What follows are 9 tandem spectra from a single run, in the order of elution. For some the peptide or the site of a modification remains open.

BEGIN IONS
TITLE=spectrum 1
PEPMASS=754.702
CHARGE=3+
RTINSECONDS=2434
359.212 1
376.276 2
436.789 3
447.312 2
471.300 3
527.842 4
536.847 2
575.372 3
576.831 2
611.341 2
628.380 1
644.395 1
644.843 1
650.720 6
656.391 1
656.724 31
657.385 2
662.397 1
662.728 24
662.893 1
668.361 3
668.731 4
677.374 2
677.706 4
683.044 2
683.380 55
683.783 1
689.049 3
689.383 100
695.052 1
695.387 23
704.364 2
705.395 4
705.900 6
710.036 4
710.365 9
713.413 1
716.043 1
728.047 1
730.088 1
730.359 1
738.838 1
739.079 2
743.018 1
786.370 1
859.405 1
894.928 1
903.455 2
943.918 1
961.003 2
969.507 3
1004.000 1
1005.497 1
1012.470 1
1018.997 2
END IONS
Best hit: [+229.1629]-EK[+229.1629]RS[+79.9663]LS[+79.9663]NS[+79.9663]SQAK[+229.1629] (possible, 60%); [+229.1629]-EK[+229.1629]RS[+79.9663]LS[+79.9663]NSS[+79.9663]QAK[+229.1629] (unlikely, 20%); [+229.1629]-EK[+229.1629]RS[+79.9663]LSNS[+79.9663]S[+79.9663]QAK[+229.1629] (unlikely, 5%)
Annotation for the leading candidate:
| m/z | ion |
|---|---|
| 359.212 | b1 |
| 376.276 | y1 |
| 436.789 | b3 2+ |
| 447.312 | y2 |
| 471.300 | b4-H3PO4 2+ |
| 527.842 | b5-H3PO4 2+ |
| 575.372 | y3 |
| 576.831 | b5 2+ |
| 611.341 | b6-H3PO4 2+ |
| 644.395 | y4-H2O |
| 662.397 | y4 |
| 668.361 | b7-H3PO4 2+ |
| 859.405 | b10-H3PO4 2+ |
| 894.928 | b11-H3PO4 2+ |
| 903.455 | y11-H3PO4 2+ |
| 943.918 | b11 2+ |
| 1012.470 | y7-H3PO4 |

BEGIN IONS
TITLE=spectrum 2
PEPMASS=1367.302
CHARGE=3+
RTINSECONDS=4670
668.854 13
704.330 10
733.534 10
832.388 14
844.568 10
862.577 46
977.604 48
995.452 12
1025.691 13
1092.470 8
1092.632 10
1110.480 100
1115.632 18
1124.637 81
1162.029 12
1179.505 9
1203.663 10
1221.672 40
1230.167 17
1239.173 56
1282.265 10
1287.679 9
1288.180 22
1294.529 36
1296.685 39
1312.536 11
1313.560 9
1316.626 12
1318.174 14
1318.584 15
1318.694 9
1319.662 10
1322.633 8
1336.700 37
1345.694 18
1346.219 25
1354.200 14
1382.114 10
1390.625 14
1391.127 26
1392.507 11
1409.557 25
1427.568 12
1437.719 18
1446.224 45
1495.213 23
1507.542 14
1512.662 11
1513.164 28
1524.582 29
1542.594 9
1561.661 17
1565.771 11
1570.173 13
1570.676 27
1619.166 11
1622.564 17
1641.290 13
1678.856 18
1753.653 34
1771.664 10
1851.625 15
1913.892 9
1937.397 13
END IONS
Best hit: [+229.1629]-ESEEQYDS[+79.9663]DDDNDK[+229.1629]LVLNDDEDDEK[+229.1629]K[+229.1629] via the M+1 peak (confident, 99%)
Annotation:
| m/z | ion |
|---|---|
| 668.854 | y7 2+ |
| 704.330 | b4 |
| 733.534 | y2 |
| 832.388 | b5 |
| 844.568 | y3-H2O |
| 862.577 | y3 |
| 977.604 | y4 |
| 995.452 | b6 |
| 1092.470 | b7-H2O |
| 1092.632 | y5 |
| 1110.480 | b7 |
| 1115.632 | y13-H2O 2+ |
| 1124.637 | y13 2+ |
| 1162.029 | b16-H3PO4 2+ |
| 1179.505 | b8-H3PO4 |
| 1203.663 | y6-H2O |
| 1221.672 | y6 |
| 1230.167 | y15-H2O 2+ |
| 1239.173 | y15 2+ |
| 1287.679 | y16-H2O 2+ |
| 1288.180 | y16-NH3 2+ |
| 1294.529 | b9-H3PO4 |
| 1296.685 | y16 2+ |
| 1318.694 | y7-H2O |
| 1336.700 | y7 |
| 1345.694 | y17-NH3 2+ |
| 1354.200 | y17 2+ |
| 1382.114 | b19 2+ |
| 1390.625 | b20-H3PO4 2+ |
| 1391.127 | b20-H3PO4 2+ M+1 |
| 1392.507 | b9 |
| 1409.557 | b10-H3PO4 |
| 1446.224 | y19-H3PO4 2+ |
| 1495.213 | y19 2+ |
| 1507.542 | b10 |
| 1512.662 | b22-H3PO4 2+ |
| 1513.164 | b22-H3PO4 2+ M+1 |
| 1524.582 | b11-H3PO4 |
| 1561.661 | b22 2+ |
| 1565.771 | y9 |
| 1570.173 | b23-H3PO4 2+ |
| 1570.676 | b23-H3PO4 2+ M+1 |
| 1619.166 | b23 2+ |
| 1622.564 | b11 |
| 1678.856 | y10 |
| 1753.653 | b13-H3PO4 |
| 1851.625 | b13 |

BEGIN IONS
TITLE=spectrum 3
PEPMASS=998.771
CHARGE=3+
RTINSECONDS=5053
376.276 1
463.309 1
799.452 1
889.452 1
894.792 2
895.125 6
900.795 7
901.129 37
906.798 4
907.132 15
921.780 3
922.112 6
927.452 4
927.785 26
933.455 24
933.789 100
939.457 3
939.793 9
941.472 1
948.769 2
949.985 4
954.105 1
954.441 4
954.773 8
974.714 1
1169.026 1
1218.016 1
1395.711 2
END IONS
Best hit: [+229.1629]-TYQGNFLNVENNNS[+79.9663]S[+79.9663]RHS[+79.9663]SK[+229.1629] (unlikely, 30%); other (likely, 70%)
Annotation:
| m/z | ion |
|---|---|
| 376.276 | y1 |
| 463.309 | y2 |
| 1395.711 | b10 |

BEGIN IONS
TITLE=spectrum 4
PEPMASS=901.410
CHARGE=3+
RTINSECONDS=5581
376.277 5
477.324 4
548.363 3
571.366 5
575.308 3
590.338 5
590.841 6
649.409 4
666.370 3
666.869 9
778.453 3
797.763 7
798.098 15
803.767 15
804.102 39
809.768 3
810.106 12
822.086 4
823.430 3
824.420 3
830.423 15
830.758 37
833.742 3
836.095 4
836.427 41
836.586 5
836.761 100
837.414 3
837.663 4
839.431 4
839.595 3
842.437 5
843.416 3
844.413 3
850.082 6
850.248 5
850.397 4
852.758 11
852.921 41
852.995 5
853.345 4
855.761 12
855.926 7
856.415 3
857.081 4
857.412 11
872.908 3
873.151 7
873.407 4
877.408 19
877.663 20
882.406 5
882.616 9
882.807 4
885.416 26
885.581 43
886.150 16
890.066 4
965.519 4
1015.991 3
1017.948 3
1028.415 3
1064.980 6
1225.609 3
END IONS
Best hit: [+229.1629]-ILDSLHRDS[+79.9663]TS[+79.9663]T[+79.9663]EETATK[+229.1629] (unlikely, 25%); [+229.1629]-ILDSLHRDS[+79.9663]T[+79.9663]S[+79.9663]TEETATK[+229.1629] (unlikely, 20%); [+229.1629]-ILDSLHRDST[+79.9663]S[+79.9663]T[+79.9663]EETATK[+229.1629] (unlikely, 15%); [+229.1629]-ILDSLHRDS[+79.9663]T[+79.9663]ST[+79.9663]EETATK[+229.1629] (unlikely, 10%); other (unlikely, 30%)
Annotation for the leading candidate:
| m/z | ion |
|---|---|
| 376.277 | y1 |
| 477.324 | y2 |
| 548.363 | y3 |
| 571.366 | b3 |
| 590.338 | b8 2+ |
| 590.841 | b8 2+ M+1 |
| 649.409 | y4 |
| 778.453 | y5 |

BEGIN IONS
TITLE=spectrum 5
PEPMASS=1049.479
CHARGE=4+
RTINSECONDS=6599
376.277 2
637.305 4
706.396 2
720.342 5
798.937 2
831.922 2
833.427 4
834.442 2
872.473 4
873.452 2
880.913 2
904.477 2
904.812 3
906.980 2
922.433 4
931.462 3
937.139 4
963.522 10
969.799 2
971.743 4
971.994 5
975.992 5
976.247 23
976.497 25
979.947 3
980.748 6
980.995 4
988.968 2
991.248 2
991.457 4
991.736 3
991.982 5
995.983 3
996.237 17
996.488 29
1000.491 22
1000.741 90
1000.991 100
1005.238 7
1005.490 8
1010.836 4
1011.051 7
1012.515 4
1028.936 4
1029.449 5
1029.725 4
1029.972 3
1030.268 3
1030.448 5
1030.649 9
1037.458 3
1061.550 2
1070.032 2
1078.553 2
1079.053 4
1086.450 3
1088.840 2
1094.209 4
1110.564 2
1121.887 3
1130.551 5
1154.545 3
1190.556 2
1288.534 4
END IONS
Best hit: [+229.1629]-YEDT[+79.9663]INQDK[+229.1629]DT[+79.9663]DDIS[+79.9663]FK[+229.1629]EFEQSNEK[+229.1629] (probable, 90%)
Annotation:
| m/z | ion |
|---|---|
| 376.277 | y1 |
| 637.305 | b3 |
| 706.396 | y4 |
| 720.342 | b4-H3PO4 |
| 798.937 | y9 2+ |
| 831.922 | b10-H3PO4 2+ |
| 833.427 | b5-H3PO4 |
| 872.473 | y10 2+ |
| 880.913 | b10 2+ |
| 906.980 | y11-H3PO4 2+ |
| 922.433 | b11-H3PO4 2+ |
| 963.522 | y12-H3PO4 2+ |
| 969.799 | y17 3+ |
| 979.947 | b12-H3PO4 2+ |
| 1012.515 | y12 2+ |
| 1028.936 | b12 2+ |
| 1037.458 | b13-H3PO4 2+ |
| 1070.032 | y13 2+ |
| 1078.553 | y14-H3PO4 2+ |
| 1079.053 | y14-H3PO4 2+ M+1 |
| 1086.450 | b13 2+ |
| 1088.840 | y20 3+ |
| 1110.564 | y7 |
| 1190.556 | b8-H3PO4 |
| 1288.534 | b8 |

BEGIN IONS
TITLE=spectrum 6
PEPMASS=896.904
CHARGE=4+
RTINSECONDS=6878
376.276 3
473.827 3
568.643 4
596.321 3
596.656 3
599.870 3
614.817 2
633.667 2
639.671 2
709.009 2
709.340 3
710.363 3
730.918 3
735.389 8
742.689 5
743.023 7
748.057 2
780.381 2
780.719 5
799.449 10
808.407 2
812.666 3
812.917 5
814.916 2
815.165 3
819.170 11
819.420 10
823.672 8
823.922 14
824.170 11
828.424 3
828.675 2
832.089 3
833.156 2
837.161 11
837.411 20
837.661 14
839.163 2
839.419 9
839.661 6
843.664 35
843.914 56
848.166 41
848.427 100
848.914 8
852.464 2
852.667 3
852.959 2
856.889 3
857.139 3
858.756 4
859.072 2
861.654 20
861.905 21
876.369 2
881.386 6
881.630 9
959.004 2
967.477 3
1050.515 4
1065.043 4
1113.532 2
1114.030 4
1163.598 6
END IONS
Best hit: [+229.1629]-LNYDMTT[+79.9663]IT[+79.9663]EET[+79.9663]NEFDHDVNK[+229.1629]K[+229.1629] (likely, 80%); [+229.1629]-LNYDMT[+79.9663]TIT[+79.9663]EET[+79.9663]NEFDHDVNK[+229.1629]K[+229.1629] (unlikely, 5%); other (unlikely, 15%)
Annotation for the leading candidate:
| m/z | ion |
|---|---|
| 376.276 | y1 |
| 473.827 | y4 2+ |
| 568.643 | y10 3+ |
| 599.870 | y6 2+ |
| 730.918 | y8 2+ |
| 735.389 | b4 |
| 848.427 | b5-H2O |
| 852.464 | y10 2+ |
| 852.959 | y10 2+ M+1 |
| 967.477 | b6 |
| 1050.515 | b7-H3PO4 |
| 1113.532 | y14-H3PO4 2+ |
| 1114.030 | y14-H3PO4 2+ M+1 |
| 1163.598 | b8-H3PO4 |

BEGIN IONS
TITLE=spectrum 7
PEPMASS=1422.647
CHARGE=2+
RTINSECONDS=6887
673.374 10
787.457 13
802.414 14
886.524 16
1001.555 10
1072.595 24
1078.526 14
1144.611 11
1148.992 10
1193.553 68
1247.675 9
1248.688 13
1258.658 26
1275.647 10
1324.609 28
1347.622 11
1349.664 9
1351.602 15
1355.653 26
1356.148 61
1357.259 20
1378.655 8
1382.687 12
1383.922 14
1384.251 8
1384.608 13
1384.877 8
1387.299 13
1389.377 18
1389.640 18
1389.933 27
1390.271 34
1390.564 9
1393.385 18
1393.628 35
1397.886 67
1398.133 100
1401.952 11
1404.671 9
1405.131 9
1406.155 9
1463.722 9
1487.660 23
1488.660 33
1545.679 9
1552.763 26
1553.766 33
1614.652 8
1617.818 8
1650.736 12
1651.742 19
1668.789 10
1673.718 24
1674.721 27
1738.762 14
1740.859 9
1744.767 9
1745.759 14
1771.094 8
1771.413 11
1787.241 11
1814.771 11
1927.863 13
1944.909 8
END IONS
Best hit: [+229.1629]-SINEEFEDMYGEASLNNNT[+79.9663]K[+229.1629] via the M+1 peak (likely, 70%); [+229.1629]-SINEEFEDMYGEAS[+79.9663]LNNNTK[+229.1629] via the M+1 peak (unlikely, 20%)
Annotation for the leading candidate:
| m/z | ion |
|---|---|
| 673.374 | b4 |
| 802.414 | b5 |
| 1001.555 | y7-H3PO4 |
| 1072.595 | y8-H3PO4 |
| 1078.526 | b7 |
| 1193.553 | b8 |
| 1258.658 | y10-H3PO4 |
| 1324.609 | b9 |
| 1487.660 | b10 |
| 1488.660 | b10 M+1 |
| 1552.763 | y12-H3PO4 |
| 1553.766 | y12-H3PO4 M+1 |
| 1650.736 | y12 |
| 1651.742 | y12 M+1 |
| 1673.718 | b12 |
| 1674.721 | b12 M+1 |
| 1744.767 | b13 |
| 1745.759 | b13 M+1 |
| 1814.771 | b14-NH3 |
| 1927.863 | b15-NH3 |

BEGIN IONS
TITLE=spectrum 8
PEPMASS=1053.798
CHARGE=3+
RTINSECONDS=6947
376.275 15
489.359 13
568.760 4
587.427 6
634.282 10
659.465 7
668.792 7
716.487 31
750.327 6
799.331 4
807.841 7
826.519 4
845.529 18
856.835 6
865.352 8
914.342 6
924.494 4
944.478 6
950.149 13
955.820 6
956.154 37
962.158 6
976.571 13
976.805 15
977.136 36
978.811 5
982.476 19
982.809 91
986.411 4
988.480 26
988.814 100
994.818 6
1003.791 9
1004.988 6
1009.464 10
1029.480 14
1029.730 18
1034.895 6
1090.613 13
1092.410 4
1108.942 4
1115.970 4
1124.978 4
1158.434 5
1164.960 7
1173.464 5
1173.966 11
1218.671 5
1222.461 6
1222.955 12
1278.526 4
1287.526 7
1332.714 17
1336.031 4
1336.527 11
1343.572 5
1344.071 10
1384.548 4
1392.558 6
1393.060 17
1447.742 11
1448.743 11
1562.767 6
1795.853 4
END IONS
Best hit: [+229.1629]-K[+229.1629]S[+79.9663]S[+79.9663]TNMS[+79.9663]YDDNQNMEGGLLK[+229.1629] (possible, 50%); [+229.1629]-K[+229.1629]SS[+79.9663]T[+79.9663]NMS[+79.9663]YDDNQNMEGGLLK[+229.1629] (unlikely, 25%); [+229.1629]-K[+229.1629]S[+79.9663]ST[+79.9663]NMS[+79.9663]YDDNQNMEGGLLK[+229.1629] (unlikely, 20%)
Annotation for the leading candidate:
| m/z | ion |
|---|---|
| 376.275 | y1 |
| 489.359 | y2 |
| 568.760 | b5 2+ |
| 587.427 | b1 |
| 634.282 | b6 2+ |
| 659.465 | y4 |
| 668.792 | b7-H3PO4 2+ |
| 716.487 | y5 |
| 750.327 | b8-H3PO4 2+ |
| 807.841 | b9-H3PO4 2+ |
| 845.529 | y6 |
| 865.352 | b10-H3PO4 2+ |
| 914.342 | b10 2+ |
| 924.494 | b4-H3PO4 |
| 976.571 | y7 |
| 986.411 | b12-H3PO4 2+ |
| 1090.613 | y8 |
| 1092.410 | b13 2+ |
| 1108.942 | b14-H3PO4 2+ |
| 1173.464 | b15-H3PO4 2+ |
| 1173.966 | b15-H3PO4 2+ M+1 |
| 1218.671 | y9 |
| 1222.461 | b15 2+ |
| 1222.955 | b15 2+ M+1 |
| 1332.714 | y10 |
| 1343.572 | b19-H3PO4 2+ |
| 1344.071 | b19-H3PO4 2+ M+1 |
| 1392.558 | b19 2+ |
| 1393.060 | b19 2+ M+1 |
| 1447.742 | y11 |
| 1448.743 | y11 M+1 |
| 1562.767 | y12 |

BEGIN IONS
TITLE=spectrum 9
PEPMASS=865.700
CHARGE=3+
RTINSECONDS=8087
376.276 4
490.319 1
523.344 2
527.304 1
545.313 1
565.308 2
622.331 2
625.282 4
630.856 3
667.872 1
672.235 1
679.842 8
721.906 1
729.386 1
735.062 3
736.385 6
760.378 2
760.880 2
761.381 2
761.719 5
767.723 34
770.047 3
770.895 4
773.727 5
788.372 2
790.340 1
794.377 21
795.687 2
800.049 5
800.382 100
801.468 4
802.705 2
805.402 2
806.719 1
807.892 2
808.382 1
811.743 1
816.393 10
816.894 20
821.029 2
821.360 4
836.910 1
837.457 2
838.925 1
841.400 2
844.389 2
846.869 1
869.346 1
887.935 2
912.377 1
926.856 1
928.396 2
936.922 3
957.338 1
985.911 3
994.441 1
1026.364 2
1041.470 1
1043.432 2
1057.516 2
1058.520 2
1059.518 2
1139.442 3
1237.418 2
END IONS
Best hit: [+229.1629]-S[+79.9663]IDFK[+229.1629]NDLS[+79.9663]S[+79.9663]SC[+57.0215]S[+79.9663]K[+229.1629] (possible, 55%); [+229.1629]-S[+79.9663]IDFK[+229.1629]NDLS[+79.9663]S[+79.9663]S[+79.9663]C[+57.0215]SK[+229.1629] (unlikely, 30%); [+229.1629]-S[+79.9663]IDFK[+229.1629]NDLS[+79.9663]SS[+79.9663]C[+57.0215]S[+79.9663]K[+229.1629] (unlikely, 10%)
Annotation for the leading candidate:
| m/z | ion |
|---|---|
| 376.276 | y1 |
| 527.304 | b3-H3PO4 |
| 565.308 | b5 2+ |
| 622.331 | b6 2+ |
| 625.282 | b3 |
| 630.856 | b7-H3PO4 2+ |
| 679.842 | b7 2+ |
| 736.385 | b8 2+ |
| 770.895 | b9-H3PO4 2+ |
| 790.340 | y4 |
| 912.377 | y10 2+ |
| 936.922 | y11-H3PO4 2+ |
| 957.338 | y5 |
| 985.911 | y11 2+ |
| 994.441 | y12-H3PO4 2+ |
| 1026.364 | y6-H3PO4 |
| 1043.432 | y12 2+ |
| 1139.442 | y7-H3PO4 |
| 1237.418 | y7 |

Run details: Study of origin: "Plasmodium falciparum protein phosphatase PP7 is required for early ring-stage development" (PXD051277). Biological source: Plasmodium falciparum 3D7. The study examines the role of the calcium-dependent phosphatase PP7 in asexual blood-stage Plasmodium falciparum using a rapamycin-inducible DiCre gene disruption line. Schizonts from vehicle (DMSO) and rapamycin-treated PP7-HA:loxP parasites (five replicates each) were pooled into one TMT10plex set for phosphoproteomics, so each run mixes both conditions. Conditions of this sample: strain: 3D7 DiCre PP7-HA:loxP; material: schizonts (saponin-lysed parasite pellet); medium: RPMI 1640 with Albumax II in human erythrocytes; extract: SMOAC phosphopeptide enrichment, basic reversed-phase fractionation; tmt channels: vehicle (DMSO) vs rapamycin-induced PP7 disruption, 5 each; fraction: fraction 4. The digest was prepared with trypsin. MS/MS on Orbitrap Eclipse, fragmentation by CID.